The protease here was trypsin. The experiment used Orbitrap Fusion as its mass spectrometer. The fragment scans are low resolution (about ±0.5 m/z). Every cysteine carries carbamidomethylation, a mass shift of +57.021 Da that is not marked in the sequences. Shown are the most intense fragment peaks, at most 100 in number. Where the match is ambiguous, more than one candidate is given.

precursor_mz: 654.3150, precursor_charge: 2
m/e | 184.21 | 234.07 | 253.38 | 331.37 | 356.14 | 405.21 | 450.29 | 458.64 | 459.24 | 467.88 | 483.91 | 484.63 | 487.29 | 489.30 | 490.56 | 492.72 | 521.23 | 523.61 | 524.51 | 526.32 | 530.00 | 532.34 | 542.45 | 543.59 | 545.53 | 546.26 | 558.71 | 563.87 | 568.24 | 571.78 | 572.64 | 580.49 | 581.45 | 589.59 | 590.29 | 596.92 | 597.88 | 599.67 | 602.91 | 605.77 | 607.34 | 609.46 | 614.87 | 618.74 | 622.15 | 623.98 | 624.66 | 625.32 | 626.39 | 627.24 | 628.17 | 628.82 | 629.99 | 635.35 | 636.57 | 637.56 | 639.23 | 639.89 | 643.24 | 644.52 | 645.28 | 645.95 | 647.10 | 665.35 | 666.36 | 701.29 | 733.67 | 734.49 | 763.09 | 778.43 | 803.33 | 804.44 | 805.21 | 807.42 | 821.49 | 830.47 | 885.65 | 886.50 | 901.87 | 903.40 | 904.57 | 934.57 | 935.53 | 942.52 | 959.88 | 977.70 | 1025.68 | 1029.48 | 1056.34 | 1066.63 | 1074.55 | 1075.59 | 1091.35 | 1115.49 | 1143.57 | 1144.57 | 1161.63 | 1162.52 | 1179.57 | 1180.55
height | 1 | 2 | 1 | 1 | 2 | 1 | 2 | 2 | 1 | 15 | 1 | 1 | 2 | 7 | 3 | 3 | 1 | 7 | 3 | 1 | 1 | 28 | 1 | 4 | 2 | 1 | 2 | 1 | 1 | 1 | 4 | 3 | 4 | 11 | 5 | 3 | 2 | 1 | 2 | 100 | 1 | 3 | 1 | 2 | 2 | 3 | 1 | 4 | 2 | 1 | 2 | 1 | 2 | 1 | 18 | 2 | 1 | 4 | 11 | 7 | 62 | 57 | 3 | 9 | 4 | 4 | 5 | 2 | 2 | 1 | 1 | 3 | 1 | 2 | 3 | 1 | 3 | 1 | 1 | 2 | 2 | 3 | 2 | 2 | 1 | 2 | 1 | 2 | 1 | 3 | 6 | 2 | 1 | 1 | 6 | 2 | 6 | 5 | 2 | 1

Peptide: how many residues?
11 residues.

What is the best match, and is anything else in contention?
* EDEIRPYGNSK (0.99)

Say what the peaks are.
y6 665.35
y7 821.49
y8 934.57
y8^2 467.88
y9^2 532.34
y10^2 589.59
b5 643.24
b9 1074.55
y7-17 804.44
b5-18 625.32
b10-18 1143.57
parent-18^2 645.28
y6 M+1 666.36
b9 M+1 1075.59

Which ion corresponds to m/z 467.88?
At m/z 467.88: y8^2, corresponding to the last 8 residues (IRPYGNSK), charge 2+.

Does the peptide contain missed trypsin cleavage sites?
No, none.

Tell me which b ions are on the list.
b5 and b9.